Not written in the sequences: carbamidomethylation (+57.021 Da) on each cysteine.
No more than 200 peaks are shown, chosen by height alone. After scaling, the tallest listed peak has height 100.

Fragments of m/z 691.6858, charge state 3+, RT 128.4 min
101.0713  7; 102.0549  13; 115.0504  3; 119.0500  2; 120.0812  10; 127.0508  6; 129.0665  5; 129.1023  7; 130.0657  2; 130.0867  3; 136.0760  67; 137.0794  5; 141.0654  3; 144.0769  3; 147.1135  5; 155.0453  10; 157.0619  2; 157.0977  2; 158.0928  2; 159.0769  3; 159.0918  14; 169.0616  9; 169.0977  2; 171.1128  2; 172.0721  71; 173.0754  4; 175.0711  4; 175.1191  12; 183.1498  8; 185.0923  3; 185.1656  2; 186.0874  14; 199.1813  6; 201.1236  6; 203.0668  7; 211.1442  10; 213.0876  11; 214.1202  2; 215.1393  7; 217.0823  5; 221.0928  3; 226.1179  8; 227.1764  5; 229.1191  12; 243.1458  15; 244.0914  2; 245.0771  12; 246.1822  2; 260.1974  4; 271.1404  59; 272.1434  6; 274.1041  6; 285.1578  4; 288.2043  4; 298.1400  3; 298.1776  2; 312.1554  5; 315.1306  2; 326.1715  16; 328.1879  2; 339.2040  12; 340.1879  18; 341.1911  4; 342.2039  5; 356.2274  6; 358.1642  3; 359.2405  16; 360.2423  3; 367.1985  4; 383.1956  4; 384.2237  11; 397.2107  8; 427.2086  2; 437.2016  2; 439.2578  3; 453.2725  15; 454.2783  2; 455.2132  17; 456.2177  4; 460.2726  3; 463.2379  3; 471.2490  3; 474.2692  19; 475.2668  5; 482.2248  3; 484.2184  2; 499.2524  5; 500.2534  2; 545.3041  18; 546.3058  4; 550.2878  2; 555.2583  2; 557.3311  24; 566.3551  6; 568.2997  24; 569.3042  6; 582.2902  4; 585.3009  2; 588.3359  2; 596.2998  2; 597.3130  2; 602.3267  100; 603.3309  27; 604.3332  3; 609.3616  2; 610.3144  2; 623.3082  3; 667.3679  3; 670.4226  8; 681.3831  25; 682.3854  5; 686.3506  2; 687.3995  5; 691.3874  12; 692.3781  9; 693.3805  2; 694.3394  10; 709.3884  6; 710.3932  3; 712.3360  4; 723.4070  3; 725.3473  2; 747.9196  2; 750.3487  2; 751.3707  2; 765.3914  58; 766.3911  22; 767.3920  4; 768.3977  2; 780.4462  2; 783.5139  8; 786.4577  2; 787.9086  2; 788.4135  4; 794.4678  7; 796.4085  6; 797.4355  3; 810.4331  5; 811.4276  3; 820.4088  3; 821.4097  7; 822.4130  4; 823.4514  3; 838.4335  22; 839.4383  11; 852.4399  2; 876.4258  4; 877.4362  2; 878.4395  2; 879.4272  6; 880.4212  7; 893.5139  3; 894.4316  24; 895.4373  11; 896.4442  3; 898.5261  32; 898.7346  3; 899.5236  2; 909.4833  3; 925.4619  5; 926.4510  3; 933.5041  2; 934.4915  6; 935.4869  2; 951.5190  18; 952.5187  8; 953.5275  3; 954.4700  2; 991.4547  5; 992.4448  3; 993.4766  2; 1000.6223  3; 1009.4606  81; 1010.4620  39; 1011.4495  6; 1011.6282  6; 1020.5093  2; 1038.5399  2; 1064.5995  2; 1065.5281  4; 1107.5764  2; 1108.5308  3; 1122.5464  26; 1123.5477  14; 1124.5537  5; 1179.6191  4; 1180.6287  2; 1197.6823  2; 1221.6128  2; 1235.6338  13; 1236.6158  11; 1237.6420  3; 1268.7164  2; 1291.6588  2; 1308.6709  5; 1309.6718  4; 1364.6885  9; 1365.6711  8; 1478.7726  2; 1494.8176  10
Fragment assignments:
ion	m/z
y1 +R	175.1191
y2 +L	288.2043
y3 +A	359.2405
y4 +D	474.2692
y5 +A	545.3041
y6 +G	602.3267
y7 +Y	765.3914
y7^2	383.1956
y8 +E	894.4316
y9 +D	1009.4606
y10 +I	1122.5464
y11 +L	1235.6338
y14^2 +PLE	787.9086
b2 +GN	172.0721
b3 +V	271.1404
b4 +I	384.2237
b5 +D	499.2524
b6 +P	596.2998
b7 +L	709.3884
b8 +E	838.4335
b9 +L	951.5190
b10 +I	1064.5995
b11 +D	1179.6191
b12 +E	1308.6709
y1-NH3	158.0928
y6-NH3	585.3009
y8-H2O	876.4258
y9-H2O	991.4547
b2-NH3	155.0453
b4-NH3	367.1985
b5-NH3	482.2248
b8-NH3	821.4097
b9-H2O	933.5041
b9-NH3	934.4915
a2	144.0769
a3	243.1458
a4	356.2274
a8	810.4331
GA-CO internal	101.0713
GA internal	129.0665
PL-CO internal	183.1498
DP-CO internal	185.0923
LI-CO internal	199.1813
ID-CO internal	201.1236
PL internal	211.1442
DP internal	213.0876
NV internal	214.1202
DE-CO internal	217.0823
YG internal	221.0928
LI internal	227.1764
ID internal	229.1191
GAD internal	244.0914
DE internal	245.0771
GADA internal	315.1306
IDP internal	326.1715
VID internal	328.1879
PLE internal	340.1879
LID internal	342.2039
IDE internal	358.1642
IDPL internal	439.2578
PLEL internal	453.2725
DPLE internal	455.2132
ELID internal	471.2490
PLELI internal	566.3551
PLELID internal	681.3831
immonium E	102.0549
immonium Y	136.0760
immonium Y+i	137.0794
b2+i	173.0754
b3+i	272.1434
PLE internal+i	341.1911
y3+i	360.2423
PLEL internal+i	454.2783
DPLE internal+i	456.2177
b5+i	500.2534
y5+i	546.3058
y6+i	603.3309
y6+2i	604.3332
PLELID internal+i	682.3854
b7+i	710.3932
y7+i	766.3911
y7+2i	767.3920
y7+3i	768.3977
b8-NH3+i	822.4130
b8+i	839.4383
y8-H2O+i	877.4362
y8-H2O+2i	878.4395
y8+i	895.4373
y8+2i	896.4442
b9-NH3+i	935.4869
b9+i	952.5187
b9+2i	953.5275
y9+i	1010.4620
y10+i	1123.5477
y10+2i	1124.5537
b11+i	1180.6287
b12+i	1309.6718
Interpretation: GNVIDPLELIDEYGADALR
Confidence: 0.99
Other contenders: none
Modified residues: none
Molecular formula: C91H145N23O32
Intensity explained: 69%
Backbone bonds with an ion: 17 of 18
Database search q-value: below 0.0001
Measured neutral mass: 2072.036 Da
Residues the ladder does not order: G1-N2

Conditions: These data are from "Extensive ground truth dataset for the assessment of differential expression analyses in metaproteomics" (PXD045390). Enzymatic digestion was performed using trypsin. Recorded with HCD fragmentation (instrument: Orbitrap Exploris 480).